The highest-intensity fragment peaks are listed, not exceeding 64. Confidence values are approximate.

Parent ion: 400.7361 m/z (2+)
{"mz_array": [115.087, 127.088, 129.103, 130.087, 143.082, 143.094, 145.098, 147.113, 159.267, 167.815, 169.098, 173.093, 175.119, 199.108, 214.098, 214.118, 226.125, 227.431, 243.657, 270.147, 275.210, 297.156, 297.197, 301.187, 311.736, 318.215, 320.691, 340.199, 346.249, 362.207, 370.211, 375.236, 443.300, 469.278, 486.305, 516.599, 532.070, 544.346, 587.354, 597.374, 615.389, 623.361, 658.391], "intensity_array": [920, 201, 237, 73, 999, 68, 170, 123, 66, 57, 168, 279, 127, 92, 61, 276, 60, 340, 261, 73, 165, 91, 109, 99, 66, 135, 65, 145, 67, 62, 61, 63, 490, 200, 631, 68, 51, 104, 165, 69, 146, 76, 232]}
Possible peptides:
1. AAATPAK(carb)K (0.85)
2. another sequence or form (0.15)
Modified residues: carbamylation on K7; Calculated mass: 799.4552 Da; Precursor mass error: +3.1 ppm; Bond coverage: 5 of 7; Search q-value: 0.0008
Assigned peaks:
- 115.087: a2
- 129.103: y1-H2O
- 130.087: y1-NH3
- 143.082: b2
- 145.098: int(AT-CO)
- 147.113: y1
- 169.098: int(PA)
- 173.093: int(AT)
- 199.108: int(TP)
- 214.118: b3
- 243.657: y4 2+
- 270.147: int(ATP)
- 297.156: b4-H2O
- 301.187: y2-NH3
- 318.215: y2
- 320.691: y6-H2O 2+
- 340.199: int(PAK(carb))
- 469.278: y4-NH3
- 486.305: y4
- 587.354: y5
- 658.391: y6

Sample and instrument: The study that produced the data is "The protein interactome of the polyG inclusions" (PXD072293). In terms of species, the sample is from Homo sapiens. Experimental condition: strain: HEK293T; material: cells; genotype: nuclear polyG-EGFP overexpression; treatment: transfection with polyG-EGFP plasmid; time: 48 hours post transfection; extract: purified sarcosyl-insoluble inclusion fraction. Proteins were cut into peptides with trypsin. Instrument and fragmentation method: timsTOF Pro, HCD.